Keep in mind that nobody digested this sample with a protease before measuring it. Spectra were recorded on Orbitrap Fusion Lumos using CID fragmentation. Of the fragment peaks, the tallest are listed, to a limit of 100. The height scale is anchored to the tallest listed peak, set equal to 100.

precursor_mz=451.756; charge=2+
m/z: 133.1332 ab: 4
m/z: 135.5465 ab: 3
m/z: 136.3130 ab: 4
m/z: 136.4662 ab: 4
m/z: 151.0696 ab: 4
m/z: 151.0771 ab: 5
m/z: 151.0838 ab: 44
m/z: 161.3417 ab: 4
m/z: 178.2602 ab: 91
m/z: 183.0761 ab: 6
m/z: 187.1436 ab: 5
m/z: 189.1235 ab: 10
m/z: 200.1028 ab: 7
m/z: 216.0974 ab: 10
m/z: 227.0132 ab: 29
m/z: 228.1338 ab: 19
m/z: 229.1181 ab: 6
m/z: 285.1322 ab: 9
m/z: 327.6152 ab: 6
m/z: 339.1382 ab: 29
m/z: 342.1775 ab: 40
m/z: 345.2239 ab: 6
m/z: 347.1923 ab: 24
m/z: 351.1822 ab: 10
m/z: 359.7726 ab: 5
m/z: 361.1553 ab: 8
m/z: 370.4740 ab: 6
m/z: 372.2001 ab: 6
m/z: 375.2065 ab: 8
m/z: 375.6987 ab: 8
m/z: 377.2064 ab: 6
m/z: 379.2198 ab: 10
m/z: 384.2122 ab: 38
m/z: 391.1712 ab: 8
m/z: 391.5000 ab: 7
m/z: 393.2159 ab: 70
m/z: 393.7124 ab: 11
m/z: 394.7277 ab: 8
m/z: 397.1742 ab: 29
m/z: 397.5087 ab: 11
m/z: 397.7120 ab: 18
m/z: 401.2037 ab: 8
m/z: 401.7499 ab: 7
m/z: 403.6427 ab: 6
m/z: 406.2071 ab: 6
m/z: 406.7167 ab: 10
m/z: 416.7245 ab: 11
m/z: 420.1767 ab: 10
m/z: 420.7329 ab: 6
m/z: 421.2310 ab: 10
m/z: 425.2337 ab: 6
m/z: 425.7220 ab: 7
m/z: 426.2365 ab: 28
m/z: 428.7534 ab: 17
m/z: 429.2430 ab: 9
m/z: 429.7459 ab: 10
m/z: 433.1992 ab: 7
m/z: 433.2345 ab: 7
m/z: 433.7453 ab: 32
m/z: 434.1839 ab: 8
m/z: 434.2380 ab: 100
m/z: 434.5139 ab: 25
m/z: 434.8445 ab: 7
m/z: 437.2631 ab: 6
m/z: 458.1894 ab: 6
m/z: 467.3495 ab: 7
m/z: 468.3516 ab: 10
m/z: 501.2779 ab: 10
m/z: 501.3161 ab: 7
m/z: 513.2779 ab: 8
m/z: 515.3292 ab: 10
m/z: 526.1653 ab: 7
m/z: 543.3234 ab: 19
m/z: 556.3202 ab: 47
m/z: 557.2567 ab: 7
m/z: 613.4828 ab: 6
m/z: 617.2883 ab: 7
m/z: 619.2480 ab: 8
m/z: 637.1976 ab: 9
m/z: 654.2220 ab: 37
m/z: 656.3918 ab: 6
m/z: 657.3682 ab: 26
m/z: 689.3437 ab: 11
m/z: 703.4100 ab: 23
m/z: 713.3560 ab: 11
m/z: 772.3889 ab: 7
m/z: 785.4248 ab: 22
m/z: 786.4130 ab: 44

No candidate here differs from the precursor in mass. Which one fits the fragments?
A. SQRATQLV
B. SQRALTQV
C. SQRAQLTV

Chosen: B (SQRALTQV). Matches (b and y ions) = 4 for A, 7 for B and 4 for C.

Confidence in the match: 95%
Ions assigned:
  347.1923 y(3)
  216.0974 b(2)
  372.2001 b(3)
  556.3202 b(5)
  657.3682 b(6)
  785.4248 b(7)
  393.2159 b(7)++
  228.1338 y(2)-H2O
  229.1181 y(2)-NH3
  384.2122 b(7)-H2O++